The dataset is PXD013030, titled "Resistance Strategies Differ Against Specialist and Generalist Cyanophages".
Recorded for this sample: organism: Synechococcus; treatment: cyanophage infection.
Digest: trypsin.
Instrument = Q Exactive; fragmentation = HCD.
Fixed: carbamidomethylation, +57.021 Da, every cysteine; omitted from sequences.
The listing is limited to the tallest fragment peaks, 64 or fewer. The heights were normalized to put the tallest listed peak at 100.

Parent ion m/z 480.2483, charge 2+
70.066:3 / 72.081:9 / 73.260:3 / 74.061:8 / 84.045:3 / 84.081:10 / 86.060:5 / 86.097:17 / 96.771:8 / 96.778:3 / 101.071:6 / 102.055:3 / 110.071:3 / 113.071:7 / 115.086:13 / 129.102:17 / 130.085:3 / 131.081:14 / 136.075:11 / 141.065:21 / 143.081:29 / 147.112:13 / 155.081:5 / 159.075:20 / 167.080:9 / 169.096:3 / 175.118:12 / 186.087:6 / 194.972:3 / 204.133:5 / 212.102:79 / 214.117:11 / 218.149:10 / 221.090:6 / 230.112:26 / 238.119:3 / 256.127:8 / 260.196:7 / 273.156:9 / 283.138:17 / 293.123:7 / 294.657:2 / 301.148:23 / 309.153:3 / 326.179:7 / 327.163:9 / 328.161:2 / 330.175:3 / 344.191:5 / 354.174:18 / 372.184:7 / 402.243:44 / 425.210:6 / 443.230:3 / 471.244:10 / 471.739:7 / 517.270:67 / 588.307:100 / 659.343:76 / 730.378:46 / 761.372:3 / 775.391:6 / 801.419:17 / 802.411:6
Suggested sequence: GTAAAAN(+0.98)GGLR
Estimated confidence: 99%
Modifications: deamidation on N7 | Molecular formula: C38H66N14O15 | Calculated mass: 958.4832 Da | Share of listed intensity explained: 76% | Bond coverage: 7 of 10 | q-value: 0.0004 | Measured neutral mass: 958.482 Da | Order taken from the database: G1-T2, G8-L10
Identified fragments:
imm(T) 74.061
imm(L/I) 86.097
AA-CO internal 115.086
a2 131.081
b2-H2O 141.065
AA internal 143.081
b2 159.075
y1 175.118
b3-H2O 212.102
AAA internal 214.117
b3 230.112
a4 273.156
b4-H2O 283.138
y6++ 294.657
b4 301.148
y7++ 330.175
a5 344.191
b5-H2O 354.174
b5 372.184
y4 402.243
b6-H2O 425.210
precursor-H2O++ 471.244
y5 517.270
y6 588.307
y7 659.343
y8 730.378
y9 801.419